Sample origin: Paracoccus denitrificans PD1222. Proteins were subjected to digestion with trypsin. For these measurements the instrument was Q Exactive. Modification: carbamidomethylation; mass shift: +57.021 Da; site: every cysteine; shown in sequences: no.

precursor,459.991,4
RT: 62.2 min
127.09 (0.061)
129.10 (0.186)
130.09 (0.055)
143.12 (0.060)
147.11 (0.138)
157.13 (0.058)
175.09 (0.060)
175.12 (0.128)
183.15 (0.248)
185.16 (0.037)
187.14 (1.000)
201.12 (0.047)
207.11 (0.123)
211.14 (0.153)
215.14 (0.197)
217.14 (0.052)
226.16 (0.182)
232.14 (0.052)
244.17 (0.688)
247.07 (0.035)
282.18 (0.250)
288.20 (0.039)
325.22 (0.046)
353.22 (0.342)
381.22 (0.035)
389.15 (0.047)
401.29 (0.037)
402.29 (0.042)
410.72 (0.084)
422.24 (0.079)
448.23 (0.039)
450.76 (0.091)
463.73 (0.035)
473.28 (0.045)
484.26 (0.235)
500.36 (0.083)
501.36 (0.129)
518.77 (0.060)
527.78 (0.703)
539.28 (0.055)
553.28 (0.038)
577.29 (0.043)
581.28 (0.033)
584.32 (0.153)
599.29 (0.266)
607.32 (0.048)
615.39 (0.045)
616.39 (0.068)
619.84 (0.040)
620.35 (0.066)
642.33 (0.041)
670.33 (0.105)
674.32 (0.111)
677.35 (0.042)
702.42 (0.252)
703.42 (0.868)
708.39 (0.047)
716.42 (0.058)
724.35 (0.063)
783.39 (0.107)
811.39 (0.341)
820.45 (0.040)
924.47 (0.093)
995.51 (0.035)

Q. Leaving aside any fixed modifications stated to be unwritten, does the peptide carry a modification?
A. No modification to report.

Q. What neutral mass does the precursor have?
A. Take the m/z, subtract 1.00728, multiply what remains by 4, and you get 1835.935 Da.

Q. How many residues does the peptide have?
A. It has 17 residues.

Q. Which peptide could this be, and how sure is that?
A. PIAAMDALSFGRPEHPK
Estimated probability: 0.99

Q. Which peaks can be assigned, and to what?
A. {"y1": 147.11, "y2": 244.17, "y3": 381.22, "y5": 607.32, "y7": 820.45, "y7²⁺": 410.72, "y9²⁺": 527.78, "y10²⁺": 584.32, "y11²⁺": 619.84, "y12²⁺": 677.35, "b2": 211.14, "b3": 282.18, "b4": 353.22, "b5": 484.26, "b6": 599.29, "b7": 670.33, "y1-H2O": 129.10, "y1-NH3": 130.09, "y2-H2O": 226.16, "y9-H2O²⁺": 518.77, "b6-H2O": 581.28, "a2": 183.15, "a4": 325.22, "a7": 642.33, "int LS": 201.12, "int MD": 247.07, "int AAMD": 389.15, "int SFGR": 448.23}

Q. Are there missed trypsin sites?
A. No site was missed.